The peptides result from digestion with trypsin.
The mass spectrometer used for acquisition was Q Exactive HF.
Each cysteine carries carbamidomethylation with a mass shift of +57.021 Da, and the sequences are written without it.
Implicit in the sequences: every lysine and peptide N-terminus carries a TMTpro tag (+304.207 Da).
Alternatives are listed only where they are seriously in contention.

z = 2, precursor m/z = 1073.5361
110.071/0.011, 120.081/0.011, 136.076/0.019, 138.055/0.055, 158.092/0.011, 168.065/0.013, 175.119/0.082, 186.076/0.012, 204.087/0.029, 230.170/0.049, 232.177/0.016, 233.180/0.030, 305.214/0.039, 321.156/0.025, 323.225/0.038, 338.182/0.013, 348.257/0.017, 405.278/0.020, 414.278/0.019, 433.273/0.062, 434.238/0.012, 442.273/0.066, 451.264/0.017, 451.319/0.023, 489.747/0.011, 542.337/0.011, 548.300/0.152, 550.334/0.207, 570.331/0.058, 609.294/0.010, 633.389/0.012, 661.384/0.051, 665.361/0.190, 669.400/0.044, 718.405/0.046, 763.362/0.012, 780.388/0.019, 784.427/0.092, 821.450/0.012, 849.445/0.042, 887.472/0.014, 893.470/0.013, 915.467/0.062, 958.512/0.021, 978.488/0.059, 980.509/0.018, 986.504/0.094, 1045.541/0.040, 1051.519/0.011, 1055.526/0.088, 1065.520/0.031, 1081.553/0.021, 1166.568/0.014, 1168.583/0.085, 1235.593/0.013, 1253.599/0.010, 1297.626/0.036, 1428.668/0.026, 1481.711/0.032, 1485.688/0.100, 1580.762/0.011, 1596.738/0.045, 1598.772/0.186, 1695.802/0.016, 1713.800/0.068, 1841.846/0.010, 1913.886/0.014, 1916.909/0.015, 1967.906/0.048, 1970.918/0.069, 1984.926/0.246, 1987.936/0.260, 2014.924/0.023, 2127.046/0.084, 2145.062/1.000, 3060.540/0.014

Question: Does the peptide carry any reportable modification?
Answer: No reportable modification.

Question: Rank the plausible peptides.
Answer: QDLGMESTSLDDVLYR [very strong, 99%]

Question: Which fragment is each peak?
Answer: 136.08 [imm(Y)], 158.09 [y1-NH3], 175.12 [y1], 305.21 [intact tag], 321.16 [y2-NH3], 338.18 [y2], 405.28 [a1], 433.27 [b1], 434.24 [y3-NH3], 451.26 [y3], 548.30 [b2], 550.33 [y4], 633.39 [a3], 661.38 [b3], 665.36 [y5], 718.41 [b4], 763.36 [y6-NH3], 780.39 [y6], 821.45 [a5], 849.45 [b5], 893.47 [y7], 978.49 [b6], 980.51 [y8], 1065.52 [b7], 1081.55 [y9], 1166.57 [b8], 1168.58 [y10], 1235.59 [b9-H2O], 1253.60 [b9], 1297.63 [y11], 1428.67 [y12], 1481.71 [b11], 1485.69 [y13], 1580.76 [y14-H2O], 1596.74 [b12], 1598.77 [y14], 1695.80 [b13], 1713.80 [y15]